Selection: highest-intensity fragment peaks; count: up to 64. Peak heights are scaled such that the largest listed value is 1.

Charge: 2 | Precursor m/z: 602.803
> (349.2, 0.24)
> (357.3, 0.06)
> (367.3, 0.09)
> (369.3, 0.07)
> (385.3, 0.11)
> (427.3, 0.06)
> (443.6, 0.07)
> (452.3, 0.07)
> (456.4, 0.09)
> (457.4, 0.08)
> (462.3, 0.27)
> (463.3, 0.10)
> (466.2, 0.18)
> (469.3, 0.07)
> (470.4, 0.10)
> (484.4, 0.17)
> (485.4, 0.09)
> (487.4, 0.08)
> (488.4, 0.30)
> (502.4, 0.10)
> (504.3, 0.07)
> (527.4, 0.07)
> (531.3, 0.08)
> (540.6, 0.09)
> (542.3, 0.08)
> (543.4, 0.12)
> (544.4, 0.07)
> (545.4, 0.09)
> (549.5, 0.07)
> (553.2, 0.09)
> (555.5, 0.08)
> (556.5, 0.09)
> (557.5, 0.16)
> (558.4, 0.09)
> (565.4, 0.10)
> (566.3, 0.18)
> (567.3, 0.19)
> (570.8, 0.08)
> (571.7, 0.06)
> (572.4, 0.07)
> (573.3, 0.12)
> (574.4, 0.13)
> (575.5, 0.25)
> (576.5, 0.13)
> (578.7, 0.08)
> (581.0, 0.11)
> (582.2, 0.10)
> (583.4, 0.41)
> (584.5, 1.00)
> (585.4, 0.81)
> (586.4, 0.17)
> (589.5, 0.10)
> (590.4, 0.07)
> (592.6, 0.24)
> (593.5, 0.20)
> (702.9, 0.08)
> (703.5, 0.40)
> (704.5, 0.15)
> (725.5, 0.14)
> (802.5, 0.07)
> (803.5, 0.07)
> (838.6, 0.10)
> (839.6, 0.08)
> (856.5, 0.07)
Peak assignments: 349.2 y2, 462.3 y3, 575.5 y4, 703.5 y5, 802.5 y6, 502.4 b5, 856.5 b8, 385.3 b4-H2O, 484.4 b5-H2O, 725.5 b7-H2O, 838.6 b8-H2O, 463.3 y3 13C, 704.5 y5 13C
Proposed peptide: EGDTVQLLC(pam)R [fair]
Measured neutral mass: 1203.591 Da

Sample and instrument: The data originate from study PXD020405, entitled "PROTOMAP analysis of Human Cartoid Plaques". Sample from Homo sapiens. Digested with trypsin. Fragmentation type: CID. Expect fragment mass errors of up to 0.5 m/z.